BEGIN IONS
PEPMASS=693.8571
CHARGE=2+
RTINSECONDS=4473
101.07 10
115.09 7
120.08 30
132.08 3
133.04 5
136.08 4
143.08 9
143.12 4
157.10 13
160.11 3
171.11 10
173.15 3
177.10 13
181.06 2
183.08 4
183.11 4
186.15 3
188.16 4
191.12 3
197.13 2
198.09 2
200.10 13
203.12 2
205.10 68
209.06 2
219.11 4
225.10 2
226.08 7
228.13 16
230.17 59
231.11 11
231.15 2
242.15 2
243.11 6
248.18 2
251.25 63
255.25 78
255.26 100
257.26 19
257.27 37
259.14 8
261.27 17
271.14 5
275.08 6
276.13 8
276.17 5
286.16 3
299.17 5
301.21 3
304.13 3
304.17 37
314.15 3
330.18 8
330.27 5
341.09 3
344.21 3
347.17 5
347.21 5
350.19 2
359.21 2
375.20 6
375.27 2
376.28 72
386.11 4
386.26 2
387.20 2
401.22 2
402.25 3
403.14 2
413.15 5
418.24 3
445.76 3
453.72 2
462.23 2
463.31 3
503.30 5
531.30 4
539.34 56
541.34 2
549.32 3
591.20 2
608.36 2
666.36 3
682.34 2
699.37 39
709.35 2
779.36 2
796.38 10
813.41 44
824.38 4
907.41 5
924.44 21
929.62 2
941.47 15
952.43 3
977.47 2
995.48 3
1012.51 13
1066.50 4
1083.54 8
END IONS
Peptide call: FGVAAQNC(cam)YK(tmt)
Certainty: very high
Modified residues: carbamidomethylation on C8 and a TMT 6/10/11-plex tag on K10
Formula: C59[13C]4H96N15[15N]O17S
Error: +2.3 ppm
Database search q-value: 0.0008
Residues the ladder does not order: F1-G2
Annotated peaks:
y(1): 376.28
y(2): 539.34
y(3): 699.37
y(4): 813.41
y(5): 941.47
y(6): 1012.51
y(7): 1083.54
b(2): 205.10
b(3): 304.17
b(4): 375.20
y(3)-17: 682.34
y(4)-17: 796.38
y(5)-17: 924.44
y(6)-17: 995.48
b(3)-18: 286.16
a(2): 177.10
a(3): 276.17
a(4): 347.21
int(AA-28): 115.09
int(AA): 143.08
int(VA-28): 143.12
int(GV): 157.10
int(VA): 171.11
int(AQ): 200.10
int(GVA): 228.13
int(VAA): 242.15
int(QN): 243.11
int(AAQ): 271.14
int(NC(cam)): 275.08
int(GVAA): 299.17
int(AQN): 314.15
int(QNC(cam)): 403.14
imm. Q: 101.07
imm. F: 120.08
imm. C(cam): 133.04
imm. Y: 136.08
tag ion: 230.17

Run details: The sample material stems from Cyprinodon variegatus. Conditions of this sample: run type: fraction series; material: liver; sex: male; TMT mix: 5 ethinyl estradiol 100 ng/L pools and 5 solvent control (DMSO) pools; time: 7 days exposure. Proteins were digested with trypsin. Analysis was carried out on LTQ Orbitrap Elite.